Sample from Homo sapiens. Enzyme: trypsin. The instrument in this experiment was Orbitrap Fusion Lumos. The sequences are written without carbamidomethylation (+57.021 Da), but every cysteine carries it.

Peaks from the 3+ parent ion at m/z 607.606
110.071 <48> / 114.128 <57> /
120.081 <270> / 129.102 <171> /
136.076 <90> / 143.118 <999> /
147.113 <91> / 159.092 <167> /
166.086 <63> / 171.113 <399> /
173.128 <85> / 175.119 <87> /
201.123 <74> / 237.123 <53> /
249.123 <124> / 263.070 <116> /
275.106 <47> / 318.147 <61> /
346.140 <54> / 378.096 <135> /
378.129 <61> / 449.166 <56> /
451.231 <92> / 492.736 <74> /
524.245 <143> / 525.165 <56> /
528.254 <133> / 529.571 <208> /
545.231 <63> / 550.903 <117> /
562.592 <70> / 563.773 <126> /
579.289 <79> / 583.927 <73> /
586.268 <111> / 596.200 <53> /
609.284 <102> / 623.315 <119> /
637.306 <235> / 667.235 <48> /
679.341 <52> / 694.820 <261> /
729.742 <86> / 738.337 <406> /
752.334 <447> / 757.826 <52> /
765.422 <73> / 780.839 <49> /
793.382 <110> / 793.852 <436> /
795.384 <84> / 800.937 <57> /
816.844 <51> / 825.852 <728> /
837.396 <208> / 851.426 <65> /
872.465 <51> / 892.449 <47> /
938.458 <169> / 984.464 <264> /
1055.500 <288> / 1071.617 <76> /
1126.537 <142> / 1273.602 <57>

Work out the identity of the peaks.
* 120.081 = F immonium
* 129.102 = y(1)-H2O
* 143.118 = a(2)
* 147.113 = y(1)
* 171.113 = b(2)
* 263.070 = M[Oxidation]D internal
* 318.147 = b(3)
* 378.096 = M[Oxidation]DD internal
* 378.129 = DDF internal
* 449.166 = y(3)-H2O
* 492.736 = y(7)^2
* 525.165 = M[Oxidation]DDF internal
* 528.254 = y(8)^2
* 550.903 = y(13)^3
* 563.773 = y(9)^2
* 583.927 = y(14)^3
* 586.268 = parent-CH4SO^3
* 609.284 = y(4)
* 637.306 = y(10)^2
* 694.820 = y(11)^2
* 752.334 = y(12)^2
* 793.852 = y(13)-CH4SO^2
* 816.844 = y(13)-H2O^2
* 825.852 = y(13)^2
* 837.396 = y(6)
* 984.464 = y(7)
* 1055.500 = y(8)
* 1126.537 = y(9)
* 1273.602 = y(10)

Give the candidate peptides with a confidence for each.
AVM[Oxidation]DDFAAFVEK[Methyl]CCK (confidence 0.90)